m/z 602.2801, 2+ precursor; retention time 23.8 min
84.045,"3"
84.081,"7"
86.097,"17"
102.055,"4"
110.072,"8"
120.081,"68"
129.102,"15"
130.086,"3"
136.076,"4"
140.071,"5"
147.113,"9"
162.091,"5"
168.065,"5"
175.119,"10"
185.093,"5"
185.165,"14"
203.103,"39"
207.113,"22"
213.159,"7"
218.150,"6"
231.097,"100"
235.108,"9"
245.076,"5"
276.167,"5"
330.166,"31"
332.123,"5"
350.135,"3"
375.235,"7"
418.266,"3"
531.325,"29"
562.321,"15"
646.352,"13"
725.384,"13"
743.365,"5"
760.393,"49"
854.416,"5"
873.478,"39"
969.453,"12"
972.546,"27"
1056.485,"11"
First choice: FSDEYGSSIAK
How sure: high
Next best: -
Mods: none
Explained intensity: 36%
Cleavages seen: 8 of 10
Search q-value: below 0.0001
Order not shown by the fragments: G6-S7, S8-I9
Peak labels:
84.045,"3" <E-H2O immonium>
84.081,"7" <K-NH3 immonium>
86.097,"17" <L/I immonium>
102.055,"4" <E immonium>
110.072,"8" <none>
120.081,"68" <F immonium>
129.102,"15" <y1-H2O>
130.086,"3" <y1-NH3>
136.076,"4" <Y immonium>
140.071,"5" <none>
147.113,"9" <y1>
162.091,"5" <none>
168.065,"5" <none>
175.119,"10" <none>
185.093,"5" <none>
185.165,"14" <none>
203.103,"39" <none>
207.113,"22" <a2>
213.159,"7" <none>
218.150,"6" <y2>
231.097,"100" <none>
235.108,"9" <b2>
245.076,"5" <none>
276.167,"5" <none>
330.166,"31" <none>
332.123,"5" <b3-H2O>
350.135,"3" <b3>
375.235,"7" <none>
418.266,"3" <y4>
531.325,"29" <none>
562.321,"15" <y6>
646.352,"13" <none>
725.384,"13" <y7>
743.365,"5" <none>
760.393,"49" <none>
854.416,"5" <none>
873.478,"39" <none>
969.453,"12" <y9>
972.546,"27" <none>
1056.485,"11" <y10>
Another precursor seems to contribute: TEVINDGVVTR, 2+, precursor 601.82. Ions: y1 175.12, b2 231.10, y2 276.17, b3 330.17, y3 375.24, y5 531.33, y6 646.35, y7 760.39, y8 873.48, y9 972.55

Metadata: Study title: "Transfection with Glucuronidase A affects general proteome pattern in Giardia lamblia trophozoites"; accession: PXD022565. The sample comes from Giardia duodenalis assemblage B. Sample conditions: strain: WBC6; material: trophozoites; genotype: wild type (untransfected); medium: modified TYI-S-33. The protease here was trypsin. Peptides were fragmented with HCD and the spectra were recorded on Q Exactive HF.